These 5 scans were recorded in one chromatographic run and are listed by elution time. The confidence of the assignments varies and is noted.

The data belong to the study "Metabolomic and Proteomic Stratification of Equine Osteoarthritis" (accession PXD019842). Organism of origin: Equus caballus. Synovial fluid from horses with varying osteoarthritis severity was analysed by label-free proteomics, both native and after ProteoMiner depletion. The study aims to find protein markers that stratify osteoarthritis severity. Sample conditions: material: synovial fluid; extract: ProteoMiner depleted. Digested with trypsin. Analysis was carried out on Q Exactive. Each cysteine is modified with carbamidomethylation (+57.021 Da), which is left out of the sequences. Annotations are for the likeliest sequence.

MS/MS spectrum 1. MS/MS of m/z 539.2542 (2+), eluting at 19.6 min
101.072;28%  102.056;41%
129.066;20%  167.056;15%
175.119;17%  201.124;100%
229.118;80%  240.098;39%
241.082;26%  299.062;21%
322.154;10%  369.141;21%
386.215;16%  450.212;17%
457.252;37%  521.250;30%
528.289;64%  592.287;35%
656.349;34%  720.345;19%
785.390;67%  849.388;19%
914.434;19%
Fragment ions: 101.072 Q immonium | 102.056 E immonium | 175.119 y1 | 201.124 a2 | 229.118 b2 | 322.154 y2 | 386.215 y3-CH4SO | 450.212 y3 | 457.252 y4-CH4SO | 521.250 y4 | 528.289 y5-CH4SO | 592.287 y5 | 656.349 y6-CH4SO | 720.345 y6 | 785.390 y7-CH4SO | 849.388 y7 | 914.434 y8-CH4SO
Top hit: VEEQAAQM(+15.99)R (prob. 99%)
Chemical formula: C42H72N14O17S
Measured neutral mass: 1076.494 Da

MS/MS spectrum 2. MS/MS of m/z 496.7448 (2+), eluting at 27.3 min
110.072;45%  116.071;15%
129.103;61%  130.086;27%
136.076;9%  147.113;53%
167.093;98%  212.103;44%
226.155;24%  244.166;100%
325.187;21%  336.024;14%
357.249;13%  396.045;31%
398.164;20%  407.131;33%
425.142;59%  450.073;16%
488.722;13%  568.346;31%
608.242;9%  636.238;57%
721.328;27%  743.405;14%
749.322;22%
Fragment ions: 110.072 H immonium | 129.103 y1-H2O | 130.086 y1-NH3 | 147.113 y1 | 226.155 y2-H2O | 244.166 y2 | 325.187 int GLPG | 407.131 b4-H2O | 425.142 b4 | 568.346 y6 | 721.328 a8 | 749.322 b8
Top hit: DGHDGLPGPK (prob. 90%)
Chemical formula: C42H65N13O15
Measured neutral mass: 991.475 Da

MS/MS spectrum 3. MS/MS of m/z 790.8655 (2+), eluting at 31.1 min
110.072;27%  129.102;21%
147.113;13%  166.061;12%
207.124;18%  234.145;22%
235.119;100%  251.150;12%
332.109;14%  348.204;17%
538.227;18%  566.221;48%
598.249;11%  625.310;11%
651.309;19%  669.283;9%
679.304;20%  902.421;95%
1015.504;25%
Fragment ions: 110.072 H immonium | 129.102 y1-H2O | 147.113 y1 | 207.124 int PH-CO | 234.145 y2 | 235.119 int PH | 251.150 int HL | 332.109 b3 | 348.204 int PHL | 538.227 a5 | 566.221 b5 | 598.249 int PEENQ | 625.310 y11++ | 651.309 a6 | 669.283 int PEENQA | 679.304 b6 | 902.421 y8 | 1015.504 y9
Top hit: TDDPHLPEENQASK (prob. 90%)
Chemical formula: C65H101N19O27
Measured neutral mass: 1579.716 Da

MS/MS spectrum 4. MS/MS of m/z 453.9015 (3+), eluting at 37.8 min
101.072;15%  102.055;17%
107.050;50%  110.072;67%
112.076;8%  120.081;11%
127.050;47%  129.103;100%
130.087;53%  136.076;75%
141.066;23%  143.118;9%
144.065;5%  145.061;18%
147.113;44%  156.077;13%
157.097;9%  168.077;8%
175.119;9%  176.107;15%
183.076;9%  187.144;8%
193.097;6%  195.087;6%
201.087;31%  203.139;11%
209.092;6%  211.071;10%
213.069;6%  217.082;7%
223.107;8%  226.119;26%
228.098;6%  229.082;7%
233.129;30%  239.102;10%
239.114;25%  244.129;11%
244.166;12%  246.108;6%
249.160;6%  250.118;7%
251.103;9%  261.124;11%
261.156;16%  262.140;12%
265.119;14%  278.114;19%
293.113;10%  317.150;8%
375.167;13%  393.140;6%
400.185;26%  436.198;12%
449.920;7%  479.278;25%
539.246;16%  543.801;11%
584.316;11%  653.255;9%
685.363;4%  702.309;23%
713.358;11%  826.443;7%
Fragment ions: none made
Top hit: unassigned
Measured neutral mass: 1358.683 Da

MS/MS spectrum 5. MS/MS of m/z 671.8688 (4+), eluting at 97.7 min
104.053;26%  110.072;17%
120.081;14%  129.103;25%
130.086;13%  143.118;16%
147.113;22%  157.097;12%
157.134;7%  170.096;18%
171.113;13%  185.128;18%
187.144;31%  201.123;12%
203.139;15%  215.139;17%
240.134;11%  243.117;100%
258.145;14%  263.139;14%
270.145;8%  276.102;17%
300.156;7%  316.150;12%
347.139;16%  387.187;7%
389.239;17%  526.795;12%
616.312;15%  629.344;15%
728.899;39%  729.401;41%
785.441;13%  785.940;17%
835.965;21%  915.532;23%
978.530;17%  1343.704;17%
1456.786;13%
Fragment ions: 104.053 M immonium | 110.072 H immonium | 120.081 F immonium | 129.103 a2 | 130.086 y1-NH3 | 143.118 int GL-CO | 147.113 y1 | 157.097 b2 | 157.134 int AI-CO | 171.113 int GL | 185.128 int AI | 187.144 int TL-CO | 201.123 int LS | 215.139 int TL | 258.145 y2-H2O | 276.102 int SGM | 300.156 int IAD | 316.150 int DVT | 347.139 int SGMA | 387.187 int ADVT | 389.239 y3 | 526.795 y9++ | 616.312 b7 | 728.899 y13++ | 729.401 b8 | 785.441 y14++ | 785.940 y14++ isotope | 835.965 y15++ | 915.532 y8 | 978.530 y18++ | 1343.704 y12 | 1456.786 y13
Top hit: VGLSGMAIADVTLLSGFHALRADLEK (prob. 90%)
Chemical formula: C119H198N32O36S
Measured neutral mass: 2683.446 Da